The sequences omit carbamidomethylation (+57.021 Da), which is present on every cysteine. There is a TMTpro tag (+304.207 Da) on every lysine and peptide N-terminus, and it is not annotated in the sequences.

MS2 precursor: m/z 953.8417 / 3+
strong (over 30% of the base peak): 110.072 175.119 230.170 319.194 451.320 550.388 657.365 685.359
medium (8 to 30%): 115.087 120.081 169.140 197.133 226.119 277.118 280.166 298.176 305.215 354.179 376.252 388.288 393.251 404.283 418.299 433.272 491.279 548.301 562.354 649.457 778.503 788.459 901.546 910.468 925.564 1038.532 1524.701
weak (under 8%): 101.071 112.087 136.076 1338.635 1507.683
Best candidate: AN[+0.9840]GHPQQNGEGEPVTLFEVVK
ID confidence: confident
Other candidates: none found
Mods: deamidation on N2
Calculated mass: 2858.5060 Da
Matched intensity: 68%
Bond coverage: 13 of 20
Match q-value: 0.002
Organism: Homo sapiens
Observed mass: 2858.503 Da
Stretches of unproven order: P5-Q6, N8-E10, G11-E12, P13-L16
Peak annotations: 101.071 (Q immonium) | 110.072 (H immonium) | 120.081 (F immonium) | 226.119 (internal PQ) | 277.118 (internal FE) | 280.166 (internal PVT-H2O) | 298.176 (internal PVT) | 305.215 (intact tag) | 354.179 (internal PQQ) | 376.252 (b1) | 451.320 (y1) | 491.279 (b2) | 548.301 (b3) | 550.388 (y2) | 649.457 (y3) | 657.365 (a4) | 685.359 (b4) | 778.503 (y4) | 910.468 (b6) | 925.564 (y5) | 1038.532 (b7) | 1338.635 (b10) | 1507.683 (b12-NH3) | 1524.701 (b12)

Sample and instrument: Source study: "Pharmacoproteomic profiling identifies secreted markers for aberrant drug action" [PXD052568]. The specimen is from Homo sapiens. Secretome or cell samples prepared by SP3 with trypsin/LysC digestion, TMT or TMTpro labelling, and high-pH reversed-phase fractionation. Nano-LC C18 (50 cm) separation, data-dependent HCD on Q Exactive or Orbitrap Fusion Lumos. Conditions of this sample: strain: HepaRG. Enzyme: trypsin.